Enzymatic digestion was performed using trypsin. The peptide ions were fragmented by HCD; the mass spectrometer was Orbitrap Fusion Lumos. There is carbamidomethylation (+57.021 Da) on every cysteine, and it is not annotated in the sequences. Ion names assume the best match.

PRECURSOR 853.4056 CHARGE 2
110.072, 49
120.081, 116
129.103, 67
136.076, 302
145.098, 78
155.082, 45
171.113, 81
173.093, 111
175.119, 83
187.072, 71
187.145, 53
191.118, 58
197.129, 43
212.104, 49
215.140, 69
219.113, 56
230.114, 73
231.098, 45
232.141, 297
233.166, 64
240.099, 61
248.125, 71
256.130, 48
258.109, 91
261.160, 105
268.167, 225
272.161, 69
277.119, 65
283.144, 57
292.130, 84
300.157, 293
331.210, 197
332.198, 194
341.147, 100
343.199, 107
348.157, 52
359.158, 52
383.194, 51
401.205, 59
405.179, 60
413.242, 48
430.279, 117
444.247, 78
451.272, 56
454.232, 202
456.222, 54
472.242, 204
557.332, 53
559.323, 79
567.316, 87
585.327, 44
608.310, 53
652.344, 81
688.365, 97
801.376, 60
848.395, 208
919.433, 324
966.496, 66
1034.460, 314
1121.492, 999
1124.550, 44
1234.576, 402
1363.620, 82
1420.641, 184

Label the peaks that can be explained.
175.119: y1+ +R; 232.141: y2+ +G; 331.210: y3+ +V; 430.279: y4+ +V; 559.323: y5+ +E; 688.365: y6+ +E; 848.395: y7+ +C; 919.433: y8+ +A; 1034.460: y9+ +D; 1121.492: y10+ +S; 1234.576: y11+ +I; 1363.620: y12+ +E; 1420.641: y13+ +G; 173.093: b2+ +AT; 343.199: b4+ +LG; 472.242: b5+ +E; 585.327: b6+ +I; 155.082: b2-H2O+; 268.167: b3-H2O+; 454.232: b5-H2O+; 567.316: b6-H2O+; 145.098: a2+; 444.247: a5+; 557.332: a6+; 171.113: int(LG); 187.072: int(GE); 187.145: int(TL-CO); 197.129: int(TL-H2O); 215.140: int(TL); 272.161: int(TLG); 300.157: int(LGE); 401.205: int(TLGE); 413.242: int(LGEI)

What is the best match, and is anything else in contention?
ATLGEISDACEEVVGR, 99%

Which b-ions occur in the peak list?
b2, b4, b5 and b6.